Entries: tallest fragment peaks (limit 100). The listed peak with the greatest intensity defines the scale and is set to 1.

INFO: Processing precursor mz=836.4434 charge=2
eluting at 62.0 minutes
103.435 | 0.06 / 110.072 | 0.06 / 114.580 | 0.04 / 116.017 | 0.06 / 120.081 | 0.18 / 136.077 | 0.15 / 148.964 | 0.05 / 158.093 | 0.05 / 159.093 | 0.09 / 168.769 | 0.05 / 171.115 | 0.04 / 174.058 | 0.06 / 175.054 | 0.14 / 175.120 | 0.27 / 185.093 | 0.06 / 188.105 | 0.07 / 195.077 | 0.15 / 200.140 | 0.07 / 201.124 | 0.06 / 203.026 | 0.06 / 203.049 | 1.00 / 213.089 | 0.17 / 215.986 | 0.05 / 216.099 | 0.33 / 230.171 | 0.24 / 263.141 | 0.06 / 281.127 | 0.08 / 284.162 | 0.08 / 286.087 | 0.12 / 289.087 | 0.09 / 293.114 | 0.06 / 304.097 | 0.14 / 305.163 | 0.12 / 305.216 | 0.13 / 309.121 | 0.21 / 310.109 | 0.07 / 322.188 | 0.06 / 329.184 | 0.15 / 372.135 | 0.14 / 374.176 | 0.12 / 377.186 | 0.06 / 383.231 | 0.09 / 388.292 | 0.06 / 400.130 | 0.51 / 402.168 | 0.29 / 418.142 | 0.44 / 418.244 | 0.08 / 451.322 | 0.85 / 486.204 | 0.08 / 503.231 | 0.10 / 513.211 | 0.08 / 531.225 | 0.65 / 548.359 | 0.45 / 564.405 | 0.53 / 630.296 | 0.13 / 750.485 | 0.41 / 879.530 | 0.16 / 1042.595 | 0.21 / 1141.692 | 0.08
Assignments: {"451.322": "y1 +K(+304.21)", "564.405": "y2 +L", "750.485": "y3 +W", "879.530": "y4 +E", "1042.595": "y5 +Y", "203.049": "b1 +(+42.01)-C(+57.02)", "304.097": "b2 +T", "418.142": "b3 +N", "531.225": "b4 +I", "630.296": "b5 +V", "286.087": "b2-H2O", "400.130": "b3-H2O", "513.211": "b4-H2O", "175.054": "a1", "503.231": "a4", "188.105": "int. TN-CO", "216.099": "int. TN", "263.141": "int. VY", "293.114": "int. YE", "329.184": "int. TNI", "136.077": "imm Y", "159.093": "imm W", "305.216": "intact tag"}
Match: (+42.01)-C(+57.02)TNIVYEWLK(+304.21)
Chance of being right: 99%
Alternative assignments: -
PTMs: acetylation on the N-terminus, carbamidomethylation on C1 and a TMTpro tag on K10 | Theoretical neutral mass: 1670.8663 Da | Mass error: +3.6 ppm | Intensity explained: 62% | Backbone bonds with an ion: 9 of 9 | From protein: Sterile alpha motif domain-containing protein 5 (Samd5, A0A0R4J186) | Residues: 2-11 | Protein's organism: Mus musculus | Residues whose order the peaks leave open: none

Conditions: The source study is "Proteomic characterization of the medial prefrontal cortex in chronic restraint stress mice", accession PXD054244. The sample derives from Mus musculus. Recorded for this sample: material: medial prefrontal cortex. Protease for the digest: trypsin. Measurements were performed with Orbitrap Fusion Lumos as the instrument.